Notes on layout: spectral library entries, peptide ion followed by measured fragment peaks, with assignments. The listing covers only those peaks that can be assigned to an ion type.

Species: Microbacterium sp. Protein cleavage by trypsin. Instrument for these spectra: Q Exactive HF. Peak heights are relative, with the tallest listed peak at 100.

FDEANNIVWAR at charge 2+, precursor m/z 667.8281
120.081   100.0 "immonium F"
263.103   48.3 "b2"
531.305   46.3 "y4"
432.236   40.6 "y3"
872.475   33.8 "y7"
235.108   30.7 "a2"
943.515   28.1 "y8"
175.119   23.9 "y1"
1072.557   21.8 "y9"
758.429   20.0 "y6"
246.156   19.3 "y2"
644.389   16.5 "y5"
1187.571   14.5 "y10"
392.144   14.0 "b3"
316.114   10.8 "int(DEA)"
245.077   9.0 "int(DE)"
415.209   7.1 "y3-NH3"
102.055   6.6 "immonium E"
201.087   3.1 "int(EA)"
674.249   2.9 "b6-NH3"
183.077   2.8 "int(EA-H2O)"
1055.526   2.7 "y9-NH3"
463.180   2.5 "b4"
186.088   2.4 "int(AN)"
158.093   2.2 "y1-NH3"
926.493   1.9 "y8-NH3"
1054.547   1.8 "y9-H2O"
364.146   1.8 "a3"
Assignment confidence: 99%

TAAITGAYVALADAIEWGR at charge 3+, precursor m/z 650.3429
846.412   100.0 "y7"
173.092   98.3 "b2"
917.453   94.9 "y8"
731.383   80.1 "y6"
145.097   73.4 "a2"
244.130   70.9 "b3"
418.221   68.6 "y3"
547.260   60.1 "y4"
660.344   54.0 "y5"
136.076   53.0 "immonium Y"
157.133   49.5 "int(AI-CO)"
185.128   43.6 "int(AI)"
749.382   40.2 "b8"
1101.564   39.8 "y10"
232.140   21.9 "y2"
1030.537   20.3 "y9"
300.153   16.0 "int(LAD)"
230.114   14.6 "int(TGA)"
175.119   12.4 "y1"
371.196   11.7 "int(ALAD)"
187.071   10.7 "int(AD)"
Assignment confidence: 99%

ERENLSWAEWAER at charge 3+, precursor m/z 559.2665
159.092   100.0 "immonium W"
761.358   38.0 "y6"
561.279   37.9 "y4"
690.322   34.8 "y5"
175.119   29.2 "y1"
729.354   27.4 "b6"
375.199   24.4 "y3"
711.341   21.1 "b6-H2O"
947.439   17.9 "y7"
529.237   17.3 "b4"
642.321   14.8 "b5"
614.326   11.0 "a5"
915.433   10.3 "b7"
201.087   8.5 "int(AE)"
304.161   7.9 "y2"
173.092   7.4 "int(AE-CO)"
887.439   7.3 "a7"
701.355   6.3 "a6"
1115.516   5.6 "b9"
269.125   5.2 "b2-NH3"
986.462   5.2 "b8"
672.310   4.9 "y5-H2O"
158.093   4.6 "y1-NH3"
258.124   4.4 "int(WA)"
358.172   4.4 "y3-NH3"
387.166   4.2 "int(WAE)"
228.134   4.1 "int(NL)"
246.124   3.8 "int(SW-CO)"
201.124   3.6 "int(LS)"
286.152   3.5 "b2"
274.118   3.3 "int(SW)"
958.475   3.1 "a8"
230.128   3.0 "int(WA-CO)"
511.225   2.9 "b4-H2O"
1034.466   2.8 "y8"
200.140   2.8 "int(NL-CO)"
544.247   2.4 "y4-NH3"
287.132   1.6 "y2-NH3"
256.108   1.4 "int(SW-H2O)"
743.346   1.3 "y6-H2O"
183.113   1.2 "int(LS-H2O)"
1016.451   1.1 "y8-H2O"
Assignment confidence: 99%